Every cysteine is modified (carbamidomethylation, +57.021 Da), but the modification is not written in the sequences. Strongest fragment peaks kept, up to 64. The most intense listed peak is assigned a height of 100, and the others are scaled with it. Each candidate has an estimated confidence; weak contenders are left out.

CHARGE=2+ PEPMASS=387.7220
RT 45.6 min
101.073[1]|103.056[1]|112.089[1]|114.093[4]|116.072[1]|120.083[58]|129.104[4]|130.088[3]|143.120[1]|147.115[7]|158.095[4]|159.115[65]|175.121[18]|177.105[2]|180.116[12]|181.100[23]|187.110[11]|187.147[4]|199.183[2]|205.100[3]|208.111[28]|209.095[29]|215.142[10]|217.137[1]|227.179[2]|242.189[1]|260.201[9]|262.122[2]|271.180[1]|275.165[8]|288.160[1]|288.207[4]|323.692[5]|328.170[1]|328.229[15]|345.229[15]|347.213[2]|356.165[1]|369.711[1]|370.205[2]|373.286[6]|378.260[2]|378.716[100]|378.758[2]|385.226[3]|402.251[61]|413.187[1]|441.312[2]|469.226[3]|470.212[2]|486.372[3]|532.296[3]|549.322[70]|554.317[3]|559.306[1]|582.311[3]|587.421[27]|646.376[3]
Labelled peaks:
  175.121 y_1
  288.207 y_2
  345.229 y_3
  402.251 y_4
  549.322 y_5
  275.165 y_5++
  646.376 y_6
  323.692 y_6++
  158.095 y_1-NH3
  271.180 y_2-NH3
  385.226 y_4-NH3
  532.296 y_5-NH3
  208.111 b_2-H2O
  209.095 b_2-NH3
  356.165 b_3-NH3
  413.187 b_4-NH3
  469.226 b_5-H2O
  470.212 b_5-NH3
  582.311 b_6-H2O
  101.073 a_1
  378.716 prec-H2O++
  177.105 internal FG-CO
  205.100 internal FG
  262.122 internal FGG
  112.089 imm R-NH3
  120.083 imm F
Candidates: {"QPFGGIR": "99%"}
Formula: C35H55N11O9; Error: +14.2 ppm; Intensity explained: 65%; Cleavages seen: 6 of 6; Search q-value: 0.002

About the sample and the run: Sample conditions: material: bacterial cells; medium: meat simulation medium; time: exponential growth phase. The digest was prepared with trypsin. Recorded with HCD fragmentation (instrument: Q Exactive HF-X).